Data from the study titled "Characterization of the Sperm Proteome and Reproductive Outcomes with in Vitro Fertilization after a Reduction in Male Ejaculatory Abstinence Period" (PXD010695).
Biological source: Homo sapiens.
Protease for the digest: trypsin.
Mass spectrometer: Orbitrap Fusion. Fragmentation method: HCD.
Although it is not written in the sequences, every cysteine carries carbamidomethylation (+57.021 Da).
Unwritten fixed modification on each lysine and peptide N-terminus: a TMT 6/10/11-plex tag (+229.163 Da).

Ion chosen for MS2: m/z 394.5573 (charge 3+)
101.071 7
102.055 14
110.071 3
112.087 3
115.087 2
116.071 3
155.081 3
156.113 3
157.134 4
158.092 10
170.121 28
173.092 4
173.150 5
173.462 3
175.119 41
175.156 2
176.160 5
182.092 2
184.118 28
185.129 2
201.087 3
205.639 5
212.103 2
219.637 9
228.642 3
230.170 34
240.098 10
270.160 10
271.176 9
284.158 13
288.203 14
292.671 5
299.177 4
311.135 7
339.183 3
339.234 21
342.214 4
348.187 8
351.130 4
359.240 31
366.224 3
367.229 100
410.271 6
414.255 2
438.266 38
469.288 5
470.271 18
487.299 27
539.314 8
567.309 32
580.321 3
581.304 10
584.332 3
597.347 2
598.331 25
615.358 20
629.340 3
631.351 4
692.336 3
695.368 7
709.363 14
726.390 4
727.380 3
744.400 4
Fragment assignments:
y1: 175.119
y2: 288.203
y3: 359.240
y4: 487.299
y5: 615.358
y6: 744.400
b1: 367.229
b1^2: 184.118
b2: 438.266
b2^2: 219.637
b3: 567.309
b3^2: 284.158
b4: 695.368
b4^2: 348.187
y1-NH3: 158.092
y2-NH3: 271.176
y3-NH3: 342.214
y4-H2O: 469.288
y4-NH3: 470.271
y5-NH3: 598.331
y6-H2O: 726.390
y6-NH3: 727.380
b4-H2O^2: 339.183
a1: 339.234
a2: 410.271
a3: 539.314
int(AL-CO): 157.134
int(AE-CO): 173.092
int(AL): 185.129
int(AE): 201.087
immonium Q: 101.071
immonium E: 102.055
immonium H: 110.071
immonium R-NH3: 112.087
cleaved tag: 230.170
Interpretation: HAEQQALR
ID confidence: 0.99
Lower-ranked matches: nothing close
Chemical formula: C47[13C]4H85N16[15N]O15; Monoisotopic mass: 1180.6516 Da; Backbone bonds with an ion: 7 of 7; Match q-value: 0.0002; Protein match: Histone-arginine methyltransferase CARM1 (CARM1, Q86X55); Position in protein: 50-57; Observed mass: 1180.650 Da